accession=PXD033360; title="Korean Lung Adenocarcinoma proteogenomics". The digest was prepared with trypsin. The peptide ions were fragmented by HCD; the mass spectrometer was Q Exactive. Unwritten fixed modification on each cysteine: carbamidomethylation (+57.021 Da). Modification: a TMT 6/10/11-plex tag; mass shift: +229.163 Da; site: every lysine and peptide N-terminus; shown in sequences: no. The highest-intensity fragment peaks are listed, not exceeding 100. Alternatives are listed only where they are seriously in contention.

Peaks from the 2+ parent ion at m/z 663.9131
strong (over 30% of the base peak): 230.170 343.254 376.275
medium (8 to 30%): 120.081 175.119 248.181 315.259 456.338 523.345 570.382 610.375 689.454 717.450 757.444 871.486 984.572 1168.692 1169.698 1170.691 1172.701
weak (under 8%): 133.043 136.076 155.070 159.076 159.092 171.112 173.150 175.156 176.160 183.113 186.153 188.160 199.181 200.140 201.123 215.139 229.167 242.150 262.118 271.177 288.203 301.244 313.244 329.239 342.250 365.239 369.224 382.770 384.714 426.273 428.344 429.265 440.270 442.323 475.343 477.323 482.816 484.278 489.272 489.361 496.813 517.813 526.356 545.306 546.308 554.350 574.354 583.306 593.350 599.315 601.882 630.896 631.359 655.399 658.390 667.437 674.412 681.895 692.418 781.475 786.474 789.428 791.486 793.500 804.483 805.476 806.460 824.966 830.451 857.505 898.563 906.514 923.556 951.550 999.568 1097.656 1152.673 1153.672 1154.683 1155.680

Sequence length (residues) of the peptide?
Number of residues: 7.

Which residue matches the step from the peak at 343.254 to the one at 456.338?
The interval measures 113.084 and matches leucine or isoleucine (L/I), residue mass 113.084.

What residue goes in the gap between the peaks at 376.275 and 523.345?
The two peaks differ by 147.070; this matches phenylalanine (F), residue mass 147.068.

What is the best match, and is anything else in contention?
  LLNFSFK 99%

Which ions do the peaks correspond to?
230.170 is whole tag, 343.254 is b1+, 376.275 is y1+, 315.259 is a1+, 570.382 is b3+, 456.338 is b2+, 984.572 is y6+, 871.486 is y5+, 610.375 is y3+, 523.345 is y2+, 120.081 is imm(F), 757.444 is y4+, 689.454 is a4+, 717.450 is b4+, 804.483 is b5+, 593.350 is y3-NH3+, 923.556 is a6+, 655.399 is precursor-NH3++, 786.474 is b5-H2O+, 428.344 is a2+, 484.278 is y6-NH3++, 951.550 is b6+, 262.118 is internal NF

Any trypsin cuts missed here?
Zero.

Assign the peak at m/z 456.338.
Peak m/z 456.338 -> b2+: the first 2 residues (LL), charge 1+.

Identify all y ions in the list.
y1, y2, y3, y4, y5 and y6.